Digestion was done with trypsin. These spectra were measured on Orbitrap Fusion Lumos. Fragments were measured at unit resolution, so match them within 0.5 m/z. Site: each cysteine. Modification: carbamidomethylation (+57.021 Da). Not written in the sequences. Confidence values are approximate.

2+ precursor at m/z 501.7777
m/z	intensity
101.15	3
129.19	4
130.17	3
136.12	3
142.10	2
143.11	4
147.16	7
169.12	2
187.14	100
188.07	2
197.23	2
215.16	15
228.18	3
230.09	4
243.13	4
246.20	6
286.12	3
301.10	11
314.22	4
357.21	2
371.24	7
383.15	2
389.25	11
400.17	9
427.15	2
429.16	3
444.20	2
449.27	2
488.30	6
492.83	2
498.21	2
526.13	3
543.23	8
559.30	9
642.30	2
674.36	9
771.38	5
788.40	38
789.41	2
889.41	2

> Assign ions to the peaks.
y1-H2O = 129.19, y1 = 147.16, a2 = 187.14, b2-H2O = 197.23, b2 = 215.16, y2-H2O = 228.18, y2 = 246.20, a3 = 301.10, y3-H2O = 371.24, y3 = 389.25, b4-NH3 = 427.15, b4 = 444.20, y4 = 488.30, precursor-H2O 2+ = 492.83, b5-NH3 = 498.21, y5 = 559.30, y6 = 674.36, y7-NH3 = 771.38, y7 = 788.40, y7 13C = 789.41

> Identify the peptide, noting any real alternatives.
TLNDAVE(me)VK
Confidence: 90%
Also possible: none found

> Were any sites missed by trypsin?
Missed sites: 0.

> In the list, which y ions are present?
y1, y2, y3, y4, y5, y6 and y7.

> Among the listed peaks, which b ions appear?
b2 and b4.

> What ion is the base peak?
The peak at m/z 187.14 is a2: the first 2 residues (TL), charge 1+, minus CO.